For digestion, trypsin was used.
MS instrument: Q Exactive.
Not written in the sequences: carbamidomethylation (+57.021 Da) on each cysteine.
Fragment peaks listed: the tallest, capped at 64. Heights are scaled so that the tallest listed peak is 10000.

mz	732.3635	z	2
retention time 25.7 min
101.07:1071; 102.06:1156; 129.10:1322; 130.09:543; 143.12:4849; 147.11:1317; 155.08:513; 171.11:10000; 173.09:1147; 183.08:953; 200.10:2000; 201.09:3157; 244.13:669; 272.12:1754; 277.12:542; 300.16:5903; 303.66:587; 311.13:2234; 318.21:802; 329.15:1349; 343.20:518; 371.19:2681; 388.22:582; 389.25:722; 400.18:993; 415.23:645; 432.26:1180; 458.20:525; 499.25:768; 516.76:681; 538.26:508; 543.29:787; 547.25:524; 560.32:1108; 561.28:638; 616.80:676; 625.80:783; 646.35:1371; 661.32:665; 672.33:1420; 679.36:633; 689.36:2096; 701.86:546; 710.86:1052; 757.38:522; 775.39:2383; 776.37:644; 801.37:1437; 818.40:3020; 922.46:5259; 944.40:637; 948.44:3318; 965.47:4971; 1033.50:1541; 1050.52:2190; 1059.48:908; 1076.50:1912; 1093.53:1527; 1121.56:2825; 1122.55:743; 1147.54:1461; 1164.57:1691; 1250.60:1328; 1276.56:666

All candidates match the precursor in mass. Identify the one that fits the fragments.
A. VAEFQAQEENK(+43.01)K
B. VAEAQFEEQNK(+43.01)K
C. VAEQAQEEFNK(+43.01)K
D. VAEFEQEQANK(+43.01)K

Final answer: B, VAEAQFEEQNK(+43.01)K.

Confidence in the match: fairly high, 90%
Annotation:
y1	147.11
y2	318.21
y3	432.26
y4	560.32
y5	689.36
y6	818.40
y7	965.47
y8	1093.53
y9	1164.57
b2	171.11
b3	300.16
b4	371.19
b5	499.25
y1-H2O	129.10
y1-NH3	130.09
y3-NH3	415.23
y4-NH3	543.29
y5-NH3	672.33
y6-NH3	801.37
y7-NH3	948.44
y8-NH3	1076.50
y8-H2O(2+)	538.26
y9-NH3	1147.54
a2	143.12
a4	343.20
int(AE-CO)	173.09
int(AE-H2O)	183.08
int(AQ)	200.10
int(AE)	201.09
int(AEA)	272.12
int(FE)	277.12
int(EAQ-H2O)	311.13
int(EAQ)	329.15
int(AEAQ)	400.18
immonium Q	101.07
immonium E	102.06